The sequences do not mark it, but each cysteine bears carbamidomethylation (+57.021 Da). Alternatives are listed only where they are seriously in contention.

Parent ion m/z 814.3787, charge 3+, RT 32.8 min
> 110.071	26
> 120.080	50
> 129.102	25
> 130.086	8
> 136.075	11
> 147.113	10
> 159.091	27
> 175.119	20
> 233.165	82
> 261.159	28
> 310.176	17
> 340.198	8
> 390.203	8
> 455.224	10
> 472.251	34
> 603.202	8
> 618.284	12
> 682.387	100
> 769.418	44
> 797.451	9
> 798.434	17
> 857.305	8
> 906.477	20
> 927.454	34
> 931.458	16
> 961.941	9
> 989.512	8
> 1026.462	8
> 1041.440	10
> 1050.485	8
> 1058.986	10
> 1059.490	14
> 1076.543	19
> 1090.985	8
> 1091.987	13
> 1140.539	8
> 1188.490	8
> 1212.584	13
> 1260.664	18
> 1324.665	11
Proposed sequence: FLEESDCHVAISM[+15.9949]HSPIPAER (high, 99%)
Monoisotopic mass: 2440.1151 Da
Precursor error: -0.4 ppm
Explained intensity: 68%
Backbone bonds with an ion: 11 of 20
Protein match: Probable dual-specificity RNA methyltransferase RlmN (rlmN, A0A2G8I5A5)
Residues: 202-222
Organism: Prevotella intermedia
Order taken from the database: F1-L2, S5-V9, S12-M13, P16-I17, P18-E20
Annotated peaks:
Imm-H: 110.071
Imm-F: 120.080
y1: 175.119
a2: 233.165
b2: 261.159
b3: 390.203
y4-NH3: 455.224
y4: 472.251
y6: 682.387
y7: 769.418
y8: 906.477
y17(2+): 961.941
y9-CH4SO: 989.512
y18(2+): 1026.462
y19-CH4SO(2+): 1058.986
y19-CH4SO(2+) iso1: 1059.490
y10-CH4SO: 1076.543
y19(2+): 1090.985
y10: 1140.539
b10: 1188.490
y12-CH4SO: 1260.664
y12: 1324.665

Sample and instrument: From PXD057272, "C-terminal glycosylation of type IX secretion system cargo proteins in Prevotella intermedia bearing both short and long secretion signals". Organism: Prevotella intermedia ATCC 25611 = DSM 20706. Sample details: strain: ATCC 25611; medium: brain-heart infusion and tryptic soy broth with hemin, vitamin K and cysteine; time: 24 h growth. Proteolytic enzyme: trypsin. The instrument was Orbitrap Fusion Lumos.